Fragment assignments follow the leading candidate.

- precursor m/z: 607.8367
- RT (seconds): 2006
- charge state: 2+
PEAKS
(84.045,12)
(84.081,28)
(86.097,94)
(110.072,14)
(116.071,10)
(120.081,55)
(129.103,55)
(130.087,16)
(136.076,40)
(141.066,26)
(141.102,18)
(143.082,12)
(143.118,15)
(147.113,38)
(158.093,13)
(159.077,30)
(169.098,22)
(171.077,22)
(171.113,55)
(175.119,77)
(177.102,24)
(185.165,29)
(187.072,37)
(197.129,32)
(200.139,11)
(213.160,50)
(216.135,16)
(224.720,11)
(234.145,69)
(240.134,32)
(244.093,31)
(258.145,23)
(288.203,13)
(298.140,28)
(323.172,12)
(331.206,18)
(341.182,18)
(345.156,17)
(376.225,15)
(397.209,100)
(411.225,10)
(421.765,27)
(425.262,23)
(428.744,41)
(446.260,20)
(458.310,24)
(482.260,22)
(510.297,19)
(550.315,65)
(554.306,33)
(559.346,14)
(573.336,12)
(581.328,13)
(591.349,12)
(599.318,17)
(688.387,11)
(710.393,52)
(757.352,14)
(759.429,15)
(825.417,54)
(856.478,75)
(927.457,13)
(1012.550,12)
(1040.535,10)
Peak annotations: 147.113 -> y1 +K; 446.260 -> y4 +AVE; 559.346 -> y5 +I; 688.387 -> y6 +E; 759.429 -> y7 +A; 856.478 -> y8 +P; 428.744 -> y8²⁺; 171.113 -> b2 +LG; 258.145 -> b3 +S; 129.103 -> y1-H2O; 130.087 -> y1-NH3; 240.134 -> b3-H2O; 341.182 -> b4-H2O; 143.118 -> a2; 599.318 -> p-NH3²⁺; 298.140 -> internal-PAE; 411.225 -> internal-PAEI; 482.260 -> internal-PAEIA; 581.328 -> internal-PAEIAV; 84.045 -> immonium E-H2O; 84.081 -> immonium K-NH3; 86.097 -> immonium L/I
Proposed peptides:
1. LGSTPAEIAVEK (prob. 0.99)
Mods: none | Mass error: +2.8 ppm | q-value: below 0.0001 | Protein: tetrahydrofolate synthase (OGH68_11900, A0ABY6I5K8) | Location: 243-254 | Protein's organism: Streptomyces peucetius | Order not fixed by the main ion series: L1-G2, A9-E11
Looks chimeric with: ADGFDGVEHLR, charge 2, m/z 608.29; its peaks: 175.119 -> y1; 187.072 -> b2; 244.093 -> b3; 288.203 -> y2; 425.262 -> y3; 554.306 -> y4; 710.393 -> y6; 825.417 -> y7

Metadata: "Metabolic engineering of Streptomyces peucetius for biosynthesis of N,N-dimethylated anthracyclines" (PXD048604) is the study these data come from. Species: Streptomyces peucetius subsp. caesius. Digested with trypsin. Tandem mass spectra were obtained on Q Exactive HF by means of HCD fragmentation.